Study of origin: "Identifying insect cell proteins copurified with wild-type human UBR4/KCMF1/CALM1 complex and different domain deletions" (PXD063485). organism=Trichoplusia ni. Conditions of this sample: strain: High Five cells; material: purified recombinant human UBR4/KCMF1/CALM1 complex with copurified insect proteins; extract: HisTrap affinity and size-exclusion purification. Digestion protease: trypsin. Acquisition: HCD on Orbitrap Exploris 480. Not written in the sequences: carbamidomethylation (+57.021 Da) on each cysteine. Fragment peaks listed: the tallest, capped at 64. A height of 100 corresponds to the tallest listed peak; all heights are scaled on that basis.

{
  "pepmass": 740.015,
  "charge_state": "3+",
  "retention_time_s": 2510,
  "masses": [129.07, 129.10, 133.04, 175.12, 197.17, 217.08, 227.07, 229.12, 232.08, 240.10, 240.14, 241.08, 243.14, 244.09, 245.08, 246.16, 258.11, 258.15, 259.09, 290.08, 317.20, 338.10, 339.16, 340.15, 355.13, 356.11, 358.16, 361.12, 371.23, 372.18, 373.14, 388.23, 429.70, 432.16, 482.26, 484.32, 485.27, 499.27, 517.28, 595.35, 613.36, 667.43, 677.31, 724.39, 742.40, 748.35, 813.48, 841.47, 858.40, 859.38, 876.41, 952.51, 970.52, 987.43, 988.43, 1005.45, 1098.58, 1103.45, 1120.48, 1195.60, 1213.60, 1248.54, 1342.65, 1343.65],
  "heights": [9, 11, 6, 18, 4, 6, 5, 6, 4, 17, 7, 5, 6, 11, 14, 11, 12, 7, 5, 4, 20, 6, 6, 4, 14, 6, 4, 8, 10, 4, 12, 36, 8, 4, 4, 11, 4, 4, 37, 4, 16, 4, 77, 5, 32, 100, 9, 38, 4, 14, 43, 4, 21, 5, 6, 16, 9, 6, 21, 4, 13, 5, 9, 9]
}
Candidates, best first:
- KELLEEVEQDEQACEAAAR (confidence 99%)
Modified residues: only the fixed ones | Formula: C90H148N26O37S | Monoisotopic mass: 2217.0219 Da | Share of listed intensity explained: 95% | Cleavages seen: 17 of 18 | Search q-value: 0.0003 | Order taken from the database: K1-E2
What each peak is:
748.35 y7
677.31 y6
876.41 y8
841.47 b7
517.28 y5
388.23 y4
742.40 b6
970.52 b8
1120.48 y10
317.20 y3
175.12 y1
240.10 int(EQ-H2O)
613.36 b5
1005.45 y9
859.38 y8-NH3
355.13 int(EQD-H2O)
245.08 int(DE)
1213.60 b10
373.14 int(EQD)
258.11 int(EQ)
246.16 y2
484.32 b4
244.09 int(QD)
371.23 b3
1343.65 b11 13C
1342.65 b11
813.48 a7
1098.58 b9
429.70 y8-H2O++
361.12 int(ACE)
240.14 b2-H2O
258.15 b2
133.04 C(cam) immonium
243.14 int(EL)
339.16 y6++
1103.45 y10-NH3
217.08 int(DE-CO)
229.12 int(EV)
988.43 y9-H2O 13C
1248.54 y11
227.07 int(DE-H2O)
241.08 int(EE-H2O)
259.09 int(EE)
724.39 b6-H2O
987.43 y9-H2O
499.27 y5-H2O
232.08 int(AC)
290.08 int(CE)
952.51 b8-H2O
358.16 int(EEV)
372.18 int(LEE)
432.16 int(ACEA)
485.27 int(ELLE)
1195.60 b10-H2O
858.40 y8-H2O
340.15 int(EEV-H2O)
595.35 b5-H2O